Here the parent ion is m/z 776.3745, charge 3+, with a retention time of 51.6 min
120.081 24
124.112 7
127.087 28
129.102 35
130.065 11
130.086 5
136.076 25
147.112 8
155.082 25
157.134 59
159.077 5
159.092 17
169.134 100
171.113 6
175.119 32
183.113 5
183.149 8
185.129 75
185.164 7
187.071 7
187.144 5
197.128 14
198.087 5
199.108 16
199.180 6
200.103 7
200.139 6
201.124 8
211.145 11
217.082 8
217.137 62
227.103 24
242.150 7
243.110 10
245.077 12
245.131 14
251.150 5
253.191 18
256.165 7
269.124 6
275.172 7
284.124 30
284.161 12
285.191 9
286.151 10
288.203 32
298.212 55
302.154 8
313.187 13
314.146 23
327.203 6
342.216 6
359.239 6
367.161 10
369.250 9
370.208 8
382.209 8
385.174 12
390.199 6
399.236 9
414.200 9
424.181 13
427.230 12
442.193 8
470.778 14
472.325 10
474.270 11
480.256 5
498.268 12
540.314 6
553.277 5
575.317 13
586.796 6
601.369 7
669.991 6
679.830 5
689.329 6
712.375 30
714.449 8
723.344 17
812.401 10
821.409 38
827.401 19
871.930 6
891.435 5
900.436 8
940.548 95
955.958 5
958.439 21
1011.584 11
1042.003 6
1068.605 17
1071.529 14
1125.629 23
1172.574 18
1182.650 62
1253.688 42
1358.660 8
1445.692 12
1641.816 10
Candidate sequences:
* IMGPEGTPVSWTLMDHTGELR: confident, 99%
Mods: none | Precursor mass error: -3.0 ppm | Backbone bonds with an ion: 17 of 20 | Precursor neutral mass: 2326.102 Da | Residues the ladder does not order: I1-M2, P4-E5, P8-V9
Assigned peaks: y1+ (175.119) | y2+ (288.203) | y4+ (474.270) | y5+ (575.317) | y6+ (712.375) | y7+ (827.401) | y7++ (414.200) | y8+ (958.439) | y9+ (1071.529) | y10+ (1172.574) | y10++ (586.796) | y11+ (1358.660) | y11++ (679.830) | y12+ (1445.692) | y12++ (723.344) | y14+ (1641.816) | y14++ (821.409) | y15++ (871.930) | y16++ (900.436) | y19++ (1042.003) | b2+ (245.131) | b3+ (302.154) | b18++ (955.958) | y3-H2O+ (399.236) | y14-H2O++ (812.401) | y16-H2O++ (891.435) | a2+ (217.137) | internal GPE (284.124) | internal PVS (284.161) | internal PEGT (385.174) | imm W (159.092)

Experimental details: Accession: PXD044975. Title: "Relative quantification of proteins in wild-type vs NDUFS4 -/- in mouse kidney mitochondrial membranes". Sample species: Mus musculus. Recorded for this sample: material: kidney mitochondrial membranes; genotype: wild type; health: healthy; time: age 4-5 weeks. Proteolysis: trypsin. Spectra were acquired by HCD fragmentation; the instrument was Q Exactive HF.